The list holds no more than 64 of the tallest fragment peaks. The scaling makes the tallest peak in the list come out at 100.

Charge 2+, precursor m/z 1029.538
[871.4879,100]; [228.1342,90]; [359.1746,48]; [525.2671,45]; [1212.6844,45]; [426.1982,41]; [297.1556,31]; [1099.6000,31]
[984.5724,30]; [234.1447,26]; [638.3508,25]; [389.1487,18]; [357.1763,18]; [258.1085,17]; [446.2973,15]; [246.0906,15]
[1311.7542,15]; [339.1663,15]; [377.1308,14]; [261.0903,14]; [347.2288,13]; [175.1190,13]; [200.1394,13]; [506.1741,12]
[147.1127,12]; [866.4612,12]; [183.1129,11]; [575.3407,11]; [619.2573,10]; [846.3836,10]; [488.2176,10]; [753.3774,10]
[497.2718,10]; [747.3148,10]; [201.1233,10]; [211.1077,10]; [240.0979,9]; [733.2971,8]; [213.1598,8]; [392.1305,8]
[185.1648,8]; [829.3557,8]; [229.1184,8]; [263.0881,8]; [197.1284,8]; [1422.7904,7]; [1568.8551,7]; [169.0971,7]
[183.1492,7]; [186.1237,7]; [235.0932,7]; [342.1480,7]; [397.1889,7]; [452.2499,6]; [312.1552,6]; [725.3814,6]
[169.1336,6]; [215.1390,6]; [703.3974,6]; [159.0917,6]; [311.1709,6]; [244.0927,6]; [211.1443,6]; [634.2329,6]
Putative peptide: INMMEQVLDIPAQEVISK
Posterior probability: 99%
Modified residues: none; Elemental formula: C89H152N22O29S2; Explained intensity: 87%; Bonds covered: 15 of 17; Measured neutral mass: 2057.061 Da
Annotation: y(1) at 147.1127 | y(2) at 234.1447 | y(3) at 347.2288 | y(4) at 446.2973 | y(5) at 575.3407 | y(6) at 703.3974 | y(8) at 871.4879 | y(9) at 984.5724 | y(10) at 1099.6000 | y(11) at 1212.6844 | y(12) at 1311.7542 | y(14) at 1568.8551 | b(2) at 228.1342 | b(3) at 359.1746 | b(5) at 619.2573 | b(6) at 747.3148 | b(7) at 846.3836 | y(13)-NH3 at 1422.7904 | b(2)-NH3 at 211.1077 | b(3)-NH3 at 342.1480 | b(7)-NH3 at 829.3557 | a(2) at 200.1394 | int. PA at 169.0971 | int. IS-H2O at 183.1129 | int. IP-CO at 183.1492 | int. VL-CO at 185.1648 | int. IS at 201.1233 | int. IP at 211.1443 | int. VL at 213.1598 | int. LD at 229.1184 | int. MM-CO at 235.0932 | int. EQ-H2O at 240.0979 | int. NM at 246.0906 | int. EQ at 258.1085 | int. ME at 261.0903 | int. MM at 263.0881 | int. PAQ at 297.1556 | int. EQV-H2O at 339.1663 | int. EQV at 357.1763 | int. NMM at 377.1308 | int. MEQ at 389.1487 | int. MME at 392.1305 | int. PAQE at 426.1982 | int. MEQV at 488.2176 | int. NMME at 506.1741 | int. PAQEV at 525.2671 | int. PAQEVI at 638.3508

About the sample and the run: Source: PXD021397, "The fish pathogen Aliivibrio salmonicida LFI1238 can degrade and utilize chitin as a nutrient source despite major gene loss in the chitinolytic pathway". The sample was prepared from Aliivibrio salmonicida LFI1238. The sample: strain: LFI1238; medium: minimal medium with 1% beta-chitin as sole carbon source; time: mid-exponential phase. Proteolysis was carried out with trypsin. Instrument and fragmentation method: Q Exactive, HCD.